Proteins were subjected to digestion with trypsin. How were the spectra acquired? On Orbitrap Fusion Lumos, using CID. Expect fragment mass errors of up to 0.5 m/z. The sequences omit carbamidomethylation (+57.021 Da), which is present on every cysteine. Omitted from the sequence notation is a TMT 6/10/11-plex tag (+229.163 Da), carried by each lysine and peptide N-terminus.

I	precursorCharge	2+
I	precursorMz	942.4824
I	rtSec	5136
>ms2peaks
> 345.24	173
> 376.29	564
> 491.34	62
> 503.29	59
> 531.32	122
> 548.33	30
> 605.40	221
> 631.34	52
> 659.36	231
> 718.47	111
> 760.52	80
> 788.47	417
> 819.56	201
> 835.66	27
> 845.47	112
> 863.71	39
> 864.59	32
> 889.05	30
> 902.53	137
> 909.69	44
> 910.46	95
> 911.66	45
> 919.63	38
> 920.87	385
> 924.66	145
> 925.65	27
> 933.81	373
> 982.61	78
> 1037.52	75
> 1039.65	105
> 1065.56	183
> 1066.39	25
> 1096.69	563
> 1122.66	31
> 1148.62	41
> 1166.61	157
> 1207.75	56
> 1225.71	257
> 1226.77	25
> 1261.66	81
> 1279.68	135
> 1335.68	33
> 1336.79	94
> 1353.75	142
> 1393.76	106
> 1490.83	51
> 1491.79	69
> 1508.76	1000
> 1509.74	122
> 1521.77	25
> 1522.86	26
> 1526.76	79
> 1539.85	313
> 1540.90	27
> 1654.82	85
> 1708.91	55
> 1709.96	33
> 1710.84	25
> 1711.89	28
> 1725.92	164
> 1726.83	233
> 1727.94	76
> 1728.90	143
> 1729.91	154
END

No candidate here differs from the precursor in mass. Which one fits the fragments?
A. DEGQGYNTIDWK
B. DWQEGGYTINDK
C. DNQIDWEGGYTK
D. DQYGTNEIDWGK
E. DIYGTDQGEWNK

Answer: B
Looking at matched b and y ions, we get 10 for A, 23 for B, 4 for C, 5 for D and 4 for E.

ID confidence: 0.99
Peak identities: [(376.29, "y1"), (491.34, "y2"), (605.40, "y3"), (718.47, "y4"), (819.56, "y5"), (982.61, "y6"), (1039.65, "y7"), (1096.69, "y8"), (1225.71, "y9"), (1353.75, "y10"), (1539.85, "y11"), (345.24, "b1"), (531.32, "b2"), (659.36, "b3"), (788.47, "b4"), (845.47, "b5"), (902.53, "b6"), (1065.56, "b7"), (1166.61, "b8"), (1279.68, "b9"), (1393.76, "b10"), (1508.76, "b11"), (1207.75, "y9-H2O"), (1335.68, "y10-H2O"), (1336.79, "y10-NH3"), (1521.77, "y11-H2O"), (1148.62, "b8-H2O"), (1261.66, "b9-H2O"), (1490.83, "b11-H2O"), (1491.79, "b11-NH3"), (503.29, "a2"), (631.34, "a3"), (760.52, "a4"), (1037.52, "a7"), (933.81, "precursor-H2O(2+)"), (1066.39, "b7 isotope"), (1226.77, "y9 isotope"), (1509.74, "b11 isotope"), (1540.90, "y11 isotope")]